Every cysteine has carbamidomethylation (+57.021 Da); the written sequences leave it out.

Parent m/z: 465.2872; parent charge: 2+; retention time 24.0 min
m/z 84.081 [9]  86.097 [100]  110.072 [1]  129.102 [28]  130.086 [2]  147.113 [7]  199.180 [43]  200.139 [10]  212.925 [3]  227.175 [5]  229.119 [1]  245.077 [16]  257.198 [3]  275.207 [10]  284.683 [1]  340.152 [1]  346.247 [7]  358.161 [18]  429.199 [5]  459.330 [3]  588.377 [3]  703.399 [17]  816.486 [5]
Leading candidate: LIDELAKK
Confidence: weak, 50%
Other possibilities: LLDELAKK (weak, 50%)
The I/L forms fit the peaks equally well.
Assignments for the first candidate:
- 86.097: imm. L/I
- 199.180: a2
- 129.102: y1-H2O
- 358.161: internal IDE
- 703.399: y6
- 245.077: internal DE
- 200.139: internal AK
- 275.207: y2
- 84.081: imm. K-NH3
- 346.247: y3
- 147.113: y1
- 816.486: y7
- 227.175: b2
- 429.199: internal DELA
- 459.330: y4
- 257.198: y2-H2O
- 588.377: y5
- 130.086: y1-NH3
- 229.119: internal ID
- 340.152: internal IDE-H2O

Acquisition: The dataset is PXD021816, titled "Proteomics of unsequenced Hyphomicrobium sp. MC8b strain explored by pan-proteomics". The sample was obtained from Hyphomicrobium sp. MC8b. The sample: strain: MC8b; material: cells; medium: mineral minimal medium; time: exponential phase; genome: PRJEB40967. Cleaved with trypsin. Which instrument? Q Exactive HF.